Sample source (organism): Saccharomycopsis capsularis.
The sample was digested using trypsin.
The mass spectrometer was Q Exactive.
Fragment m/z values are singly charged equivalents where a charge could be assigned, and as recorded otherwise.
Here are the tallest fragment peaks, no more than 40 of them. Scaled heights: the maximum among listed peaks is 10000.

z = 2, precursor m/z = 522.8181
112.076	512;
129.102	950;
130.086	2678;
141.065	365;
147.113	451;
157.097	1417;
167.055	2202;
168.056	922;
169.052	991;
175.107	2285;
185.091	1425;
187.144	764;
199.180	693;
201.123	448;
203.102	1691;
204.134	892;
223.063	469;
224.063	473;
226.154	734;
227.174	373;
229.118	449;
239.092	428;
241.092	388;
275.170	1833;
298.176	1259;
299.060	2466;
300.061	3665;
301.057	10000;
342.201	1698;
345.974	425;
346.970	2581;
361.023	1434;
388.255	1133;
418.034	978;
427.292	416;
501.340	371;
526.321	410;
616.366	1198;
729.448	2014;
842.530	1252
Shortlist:
#1 TTLLDILAGK, very strong, 99%
Molecular formula: C47H85N11O15; Theoretical neutral mass: 1043.6227 Da; Bonds covered: 8 of 9; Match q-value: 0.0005; Order taken from the database: none
Peaks accounted for:
  147.11 y1
  204.13 y2
  275.17 y3
  388.26 y4
  501.34 y5
  616.37 y6
  729.45 y7
  842.53 y8
  203.10 b2
  129.10 y1-H2O
  130.09 y1-NH3
  185.09 b2-H2O
  298.18 b3-H2O
  175.11 a2
  342.20 int(LLD)